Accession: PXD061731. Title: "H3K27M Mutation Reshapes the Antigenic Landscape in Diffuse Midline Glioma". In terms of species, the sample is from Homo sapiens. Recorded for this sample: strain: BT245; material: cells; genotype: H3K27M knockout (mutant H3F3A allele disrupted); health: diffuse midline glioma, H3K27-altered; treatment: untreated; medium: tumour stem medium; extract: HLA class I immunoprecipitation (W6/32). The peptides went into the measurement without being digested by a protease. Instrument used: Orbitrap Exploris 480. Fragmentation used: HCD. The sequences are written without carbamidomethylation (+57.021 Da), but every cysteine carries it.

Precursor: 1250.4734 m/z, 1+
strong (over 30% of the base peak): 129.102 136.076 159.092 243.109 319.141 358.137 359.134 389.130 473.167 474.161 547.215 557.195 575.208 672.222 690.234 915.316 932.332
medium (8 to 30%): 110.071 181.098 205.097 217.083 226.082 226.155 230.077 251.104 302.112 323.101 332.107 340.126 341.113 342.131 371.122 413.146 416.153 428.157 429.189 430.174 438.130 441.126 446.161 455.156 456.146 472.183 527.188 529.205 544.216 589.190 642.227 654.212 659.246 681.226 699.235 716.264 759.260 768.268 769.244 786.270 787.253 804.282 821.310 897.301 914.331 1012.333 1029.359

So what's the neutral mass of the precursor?
Applying (m/z − 1.00728) × 1 yields 1249.466 Da.

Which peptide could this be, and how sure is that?
TDDGWDNQNW (prob. 0.99)

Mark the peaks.
159.092 [Imm-W] | 205.097 [y1] | 217.083 [b2] | 319.141 [y2] | 332.107 [b3] | 358.137 [internal DNQ] | 359.134 [internal DGW] | 389.130 [b4] | 429.189 [y3-H2O] | 474.161 [internal DDGW] | 544.216 [internal WDNQ] | 547.215 [a5] | 557.195 [b5-H2O] | 575.208 [b5] | 659.246 [y5-NH3] | 672.222 [b6-H2O] | 690.234 [b6] | 786.270 [b7-H2O] | 787.253 [b7-NH3] | 804.282 [b7] | 914.331 [b8-H2O] | 915.316 [b8-NH3] | 932.332 [b8] | 1029.359 [b9-NH3]

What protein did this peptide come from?
ADP-ribosylation factor GTPase-activating protein 1 (ARFGAP1, Q8N6T3), residues 397 to 406.